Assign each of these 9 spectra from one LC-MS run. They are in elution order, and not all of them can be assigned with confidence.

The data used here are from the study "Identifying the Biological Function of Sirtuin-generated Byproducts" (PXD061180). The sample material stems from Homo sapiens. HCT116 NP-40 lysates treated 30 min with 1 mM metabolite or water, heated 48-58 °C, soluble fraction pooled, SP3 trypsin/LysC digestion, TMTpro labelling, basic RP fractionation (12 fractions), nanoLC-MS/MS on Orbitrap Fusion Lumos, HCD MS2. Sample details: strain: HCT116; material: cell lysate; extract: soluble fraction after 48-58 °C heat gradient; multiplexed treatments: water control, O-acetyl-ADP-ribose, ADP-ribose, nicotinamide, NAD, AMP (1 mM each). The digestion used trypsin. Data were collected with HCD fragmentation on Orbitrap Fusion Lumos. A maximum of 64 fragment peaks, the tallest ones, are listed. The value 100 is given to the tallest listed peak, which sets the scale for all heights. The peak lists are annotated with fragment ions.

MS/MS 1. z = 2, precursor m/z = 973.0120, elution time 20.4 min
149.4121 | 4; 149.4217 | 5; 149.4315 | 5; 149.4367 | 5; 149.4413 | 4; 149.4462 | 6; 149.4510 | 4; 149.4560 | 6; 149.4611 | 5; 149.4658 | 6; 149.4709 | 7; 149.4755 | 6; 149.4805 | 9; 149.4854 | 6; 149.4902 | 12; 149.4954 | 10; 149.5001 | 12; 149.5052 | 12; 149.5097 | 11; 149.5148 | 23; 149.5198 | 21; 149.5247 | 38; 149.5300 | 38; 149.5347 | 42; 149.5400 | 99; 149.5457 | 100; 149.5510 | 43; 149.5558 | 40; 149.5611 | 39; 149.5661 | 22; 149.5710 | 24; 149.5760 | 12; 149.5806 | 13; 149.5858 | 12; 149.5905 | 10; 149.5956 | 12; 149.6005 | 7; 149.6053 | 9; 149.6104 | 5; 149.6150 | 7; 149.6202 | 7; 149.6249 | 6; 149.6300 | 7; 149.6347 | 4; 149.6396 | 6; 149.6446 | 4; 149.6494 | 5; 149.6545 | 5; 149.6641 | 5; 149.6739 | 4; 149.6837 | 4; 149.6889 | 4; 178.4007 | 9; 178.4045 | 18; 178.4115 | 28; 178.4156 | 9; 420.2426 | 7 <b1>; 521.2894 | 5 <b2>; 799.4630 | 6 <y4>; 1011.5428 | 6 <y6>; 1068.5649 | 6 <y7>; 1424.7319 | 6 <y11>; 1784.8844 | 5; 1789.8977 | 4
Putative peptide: [TMTpro]-DTPTSAGPN[Deamidated]SFNK[TMTpro] (about even)

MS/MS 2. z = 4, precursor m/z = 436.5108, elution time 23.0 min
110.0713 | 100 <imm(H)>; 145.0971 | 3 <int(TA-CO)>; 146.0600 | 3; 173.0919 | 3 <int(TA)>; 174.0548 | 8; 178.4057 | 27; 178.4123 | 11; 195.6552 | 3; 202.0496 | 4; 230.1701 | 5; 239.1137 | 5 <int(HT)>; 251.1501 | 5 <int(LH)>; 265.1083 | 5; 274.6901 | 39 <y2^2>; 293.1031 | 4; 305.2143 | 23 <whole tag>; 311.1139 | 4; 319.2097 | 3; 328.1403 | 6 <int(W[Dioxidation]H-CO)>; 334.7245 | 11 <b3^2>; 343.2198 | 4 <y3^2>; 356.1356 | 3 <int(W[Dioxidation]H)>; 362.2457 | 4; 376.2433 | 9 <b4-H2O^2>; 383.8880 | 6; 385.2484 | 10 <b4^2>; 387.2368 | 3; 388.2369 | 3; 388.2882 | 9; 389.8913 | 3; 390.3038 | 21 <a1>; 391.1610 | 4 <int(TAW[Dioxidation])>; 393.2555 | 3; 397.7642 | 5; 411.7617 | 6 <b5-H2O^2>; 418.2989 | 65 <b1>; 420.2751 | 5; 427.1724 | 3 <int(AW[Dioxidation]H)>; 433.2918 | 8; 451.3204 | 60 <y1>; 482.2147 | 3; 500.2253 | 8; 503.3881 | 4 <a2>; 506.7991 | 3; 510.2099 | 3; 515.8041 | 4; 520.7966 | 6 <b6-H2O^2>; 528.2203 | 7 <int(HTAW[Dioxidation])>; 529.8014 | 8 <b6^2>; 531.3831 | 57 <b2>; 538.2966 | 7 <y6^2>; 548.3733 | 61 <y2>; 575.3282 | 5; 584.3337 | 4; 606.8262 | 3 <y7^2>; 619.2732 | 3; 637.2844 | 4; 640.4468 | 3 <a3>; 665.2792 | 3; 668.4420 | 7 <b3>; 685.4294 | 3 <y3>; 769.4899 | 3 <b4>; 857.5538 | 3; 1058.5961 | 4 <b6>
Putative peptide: [TMTpro]-ILHTAW[Dioxidation]HPK[TMTpro] (highly likely)
Monoisotopic mass: 1742.0125 Da | Matched intensity: 77% | Taxon: Homo sapiens

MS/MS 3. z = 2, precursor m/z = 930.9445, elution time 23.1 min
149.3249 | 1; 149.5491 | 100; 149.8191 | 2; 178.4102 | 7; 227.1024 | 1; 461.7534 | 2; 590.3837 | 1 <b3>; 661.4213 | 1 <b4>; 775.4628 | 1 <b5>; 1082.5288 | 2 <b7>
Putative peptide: [TMTpro]-ATIANM[Oxidation]C[Carbamidomethyl]PEYGATAA (highly likely)
Monoisotopic mass: 1859.8718 Da | Matched intensity: 5% | Taxon: Homo sapiens

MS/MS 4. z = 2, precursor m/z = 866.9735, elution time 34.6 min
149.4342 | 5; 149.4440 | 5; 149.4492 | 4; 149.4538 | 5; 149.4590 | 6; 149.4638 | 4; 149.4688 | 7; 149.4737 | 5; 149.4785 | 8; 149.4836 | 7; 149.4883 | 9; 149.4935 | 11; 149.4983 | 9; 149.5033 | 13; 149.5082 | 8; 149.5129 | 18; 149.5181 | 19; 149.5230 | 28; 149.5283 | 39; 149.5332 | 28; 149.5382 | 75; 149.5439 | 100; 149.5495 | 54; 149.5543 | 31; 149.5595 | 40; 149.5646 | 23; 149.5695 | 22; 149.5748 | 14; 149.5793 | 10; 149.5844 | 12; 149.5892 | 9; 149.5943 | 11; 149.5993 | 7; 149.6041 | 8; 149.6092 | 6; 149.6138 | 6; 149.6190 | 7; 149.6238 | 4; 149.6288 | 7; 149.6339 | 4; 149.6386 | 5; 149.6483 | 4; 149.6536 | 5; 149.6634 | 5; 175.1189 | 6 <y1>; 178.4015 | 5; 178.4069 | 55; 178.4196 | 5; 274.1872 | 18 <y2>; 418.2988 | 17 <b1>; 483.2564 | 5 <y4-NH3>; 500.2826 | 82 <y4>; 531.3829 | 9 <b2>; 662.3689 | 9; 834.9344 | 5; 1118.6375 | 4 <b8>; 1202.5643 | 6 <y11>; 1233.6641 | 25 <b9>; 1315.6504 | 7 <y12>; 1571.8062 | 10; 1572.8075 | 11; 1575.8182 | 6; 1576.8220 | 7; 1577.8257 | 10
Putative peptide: [TMTpro]-LLSTAQEADPEVR (almost certain)
Monoisotopic mass: 1731.9328 Da | Matched intensity: 18% | Taxon: Homo sapiens

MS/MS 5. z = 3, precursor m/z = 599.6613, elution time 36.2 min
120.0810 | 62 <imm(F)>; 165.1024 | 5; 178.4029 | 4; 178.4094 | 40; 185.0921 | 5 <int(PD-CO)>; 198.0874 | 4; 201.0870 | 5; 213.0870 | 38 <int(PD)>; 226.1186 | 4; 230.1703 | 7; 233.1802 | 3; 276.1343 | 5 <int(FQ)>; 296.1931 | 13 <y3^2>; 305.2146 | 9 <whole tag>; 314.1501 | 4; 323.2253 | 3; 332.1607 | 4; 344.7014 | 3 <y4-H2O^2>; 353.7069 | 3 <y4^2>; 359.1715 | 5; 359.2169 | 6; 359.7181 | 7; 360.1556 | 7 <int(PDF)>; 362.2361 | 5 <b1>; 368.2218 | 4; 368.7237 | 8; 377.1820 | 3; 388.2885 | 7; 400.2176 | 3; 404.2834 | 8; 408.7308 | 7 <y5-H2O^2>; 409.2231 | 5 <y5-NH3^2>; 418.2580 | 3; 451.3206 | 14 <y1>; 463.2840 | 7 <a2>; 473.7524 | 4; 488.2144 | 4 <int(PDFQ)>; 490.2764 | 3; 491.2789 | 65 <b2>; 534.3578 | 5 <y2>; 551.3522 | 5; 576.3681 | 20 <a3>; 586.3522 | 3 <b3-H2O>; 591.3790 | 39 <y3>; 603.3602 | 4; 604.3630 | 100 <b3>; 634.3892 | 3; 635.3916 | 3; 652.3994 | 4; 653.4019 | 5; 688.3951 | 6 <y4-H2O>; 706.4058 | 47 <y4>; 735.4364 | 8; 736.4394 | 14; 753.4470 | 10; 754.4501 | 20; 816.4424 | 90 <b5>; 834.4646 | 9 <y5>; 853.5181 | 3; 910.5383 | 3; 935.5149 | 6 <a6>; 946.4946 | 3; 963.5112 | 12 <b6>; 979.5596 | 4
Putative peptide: [TMTpro]-GELPDFQDGT[Dehydrated]K[TMTpro] (highly likely)
Monoisotopic mass: 1795.9602 Da | Matched intensity: 72% | Taxon: Homo sapiens

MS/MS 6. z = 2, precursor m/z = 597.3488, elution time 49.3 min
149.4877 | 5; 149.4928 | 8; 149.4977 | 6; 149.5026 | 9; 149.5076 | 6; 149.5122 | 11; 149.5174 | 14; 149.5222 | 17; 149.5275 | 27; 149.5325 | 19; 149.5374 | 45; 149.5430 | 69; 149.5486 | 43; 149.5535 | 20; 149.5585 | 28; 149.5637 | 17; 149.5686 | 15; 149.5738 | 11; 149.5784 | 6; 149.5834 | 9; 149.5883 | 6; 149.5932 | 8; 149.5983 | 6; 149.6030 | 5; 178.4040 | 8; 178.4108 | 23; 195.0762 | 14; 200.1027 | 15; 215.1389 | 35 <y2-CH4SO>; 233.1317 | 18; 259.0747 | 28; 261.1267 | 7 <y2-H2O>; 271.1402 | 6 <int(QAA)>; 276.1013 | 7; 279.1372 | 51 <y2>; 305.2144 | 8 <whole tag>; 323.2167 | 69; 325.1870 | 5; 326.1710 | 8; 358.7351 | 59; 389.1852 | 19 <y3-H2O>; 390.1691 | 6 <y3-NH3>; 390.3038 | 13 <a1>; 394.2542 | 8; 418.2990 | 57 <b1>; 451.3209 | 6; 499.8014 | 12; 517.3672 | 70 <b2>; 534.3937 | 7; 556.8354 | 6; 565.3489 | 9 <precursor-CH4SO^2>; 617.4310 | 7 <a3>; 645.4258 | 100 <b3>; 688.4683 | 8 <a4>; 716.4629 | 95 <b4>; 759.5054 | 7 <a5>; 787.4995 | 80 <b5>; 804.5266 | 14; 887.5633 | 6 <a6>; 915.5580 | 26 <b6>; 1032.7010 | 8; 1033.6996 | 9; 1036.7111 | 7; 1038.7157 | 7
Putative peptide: [TMTpro]-LVQAAQM[Oxidation]L (almost certain)
Monoisotopic mass: 1192.6810 Da | Matched intensity: 45% | Taxon: Homo sapiens

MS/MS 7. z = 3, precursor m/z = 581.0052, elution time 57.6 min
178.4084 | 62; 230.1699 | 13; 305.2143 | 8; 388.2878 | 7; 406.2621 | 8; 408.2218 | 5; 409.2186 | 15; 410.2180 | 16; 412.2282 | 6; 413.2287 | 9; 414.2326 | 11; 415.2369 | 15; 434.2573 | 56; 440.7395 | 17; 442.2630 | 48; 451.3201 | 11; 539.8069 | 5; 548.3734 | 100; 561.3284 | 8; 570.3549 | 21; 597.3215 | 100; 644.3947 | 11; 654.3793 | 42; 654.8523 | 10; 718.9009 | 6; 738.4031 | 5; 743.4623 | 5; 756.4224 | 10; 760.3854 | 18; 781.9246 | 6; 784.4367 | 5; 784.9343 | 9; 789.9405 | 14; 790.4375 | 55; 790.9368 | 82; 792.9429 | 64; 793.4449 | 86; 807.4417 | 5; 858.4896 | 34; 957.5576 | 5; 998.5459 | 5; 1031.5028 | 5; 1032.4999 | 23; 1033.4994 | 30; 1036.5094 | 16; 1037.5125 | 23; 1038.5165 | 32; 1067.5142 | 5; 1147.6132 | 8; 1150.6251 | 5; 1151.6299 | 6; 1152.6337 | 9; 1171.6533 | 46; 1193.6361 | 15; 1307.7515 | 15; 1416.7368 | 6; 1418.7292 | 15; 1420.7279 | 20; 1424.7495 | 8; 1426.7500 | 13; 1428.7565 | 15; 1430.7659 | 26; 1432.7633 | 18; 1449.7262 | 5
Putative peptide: no reliable match

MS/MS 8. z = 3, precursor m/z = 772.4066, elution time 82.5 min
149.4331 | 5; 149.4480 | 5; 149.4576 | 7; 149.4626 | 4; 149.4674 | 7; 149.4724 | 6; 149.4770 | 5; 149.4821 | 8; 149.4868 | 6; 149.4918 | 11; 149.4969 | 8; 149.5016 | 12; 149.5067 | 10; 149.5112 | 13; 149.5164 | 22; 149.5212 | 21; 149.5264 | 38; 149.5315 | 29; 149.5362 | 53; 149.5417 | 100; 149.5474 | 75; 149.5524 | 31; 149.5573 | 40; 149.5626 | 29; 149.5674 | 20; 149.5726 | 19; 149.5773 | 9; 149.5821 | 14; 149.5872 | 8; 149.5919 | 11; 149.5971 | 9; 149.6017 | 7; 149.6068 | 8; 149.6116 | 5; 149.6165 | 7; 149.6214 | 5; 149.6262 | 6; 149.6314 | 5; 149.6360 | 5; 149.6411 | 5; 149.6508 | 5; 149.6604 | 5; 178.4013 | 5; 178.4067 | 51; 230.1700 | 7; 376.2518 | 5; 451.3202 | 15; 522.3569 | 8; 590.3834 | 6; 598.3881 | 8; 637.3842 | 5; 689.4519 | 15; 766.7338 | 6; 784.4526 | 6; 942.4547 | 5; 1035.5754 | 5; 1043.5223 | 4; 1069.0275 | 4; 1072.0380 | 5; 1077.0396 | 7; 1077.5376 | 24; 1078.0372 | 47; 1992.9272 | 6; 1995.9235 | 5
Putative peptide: no confident match

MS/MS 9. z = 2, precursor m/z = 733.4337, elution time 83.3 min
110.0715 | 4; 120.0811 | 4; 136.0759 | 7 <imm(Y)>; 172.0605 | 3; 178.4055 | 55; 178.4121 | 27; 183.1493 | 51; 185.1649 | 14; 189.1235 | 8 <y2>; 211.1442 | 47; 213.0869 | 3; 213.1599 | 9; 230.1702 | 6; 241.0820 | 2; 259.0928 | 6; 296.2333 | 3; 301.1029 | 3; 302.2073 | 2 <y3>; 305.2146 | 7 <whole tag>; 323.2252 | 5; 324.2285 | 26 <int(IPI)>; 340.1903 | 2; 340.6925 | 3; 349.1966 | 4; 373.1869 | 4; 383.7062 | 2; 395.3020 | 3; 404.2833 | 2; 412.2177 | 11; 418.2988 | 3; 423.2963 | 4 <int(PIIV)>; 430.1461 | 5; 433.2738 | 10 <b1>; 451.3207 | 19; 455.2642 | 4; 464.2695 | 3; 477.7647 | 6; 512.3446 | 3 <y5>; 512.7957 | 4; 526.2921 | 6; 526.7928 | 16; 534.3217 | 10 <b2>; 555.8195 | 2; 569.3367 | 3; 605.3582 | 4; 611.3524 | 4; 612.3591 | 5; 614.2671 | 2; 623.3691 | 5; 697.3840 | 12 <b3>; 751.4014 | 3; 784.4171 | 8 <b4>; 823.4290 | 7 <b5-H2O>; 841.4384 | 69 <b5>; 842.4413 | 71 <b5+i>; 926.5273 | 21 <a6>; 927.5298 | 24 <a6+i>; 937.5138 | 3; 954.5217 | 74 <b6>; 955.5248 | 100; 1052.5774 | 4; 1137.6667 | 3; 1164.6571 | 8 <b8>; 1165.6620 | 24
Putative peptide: [TMTpro]-QTYSGIPIIVA (almost certain)
Monoisotopic mass: 1464.8513 Da | Matched intensity: 42% | Taxon: Homo sapiens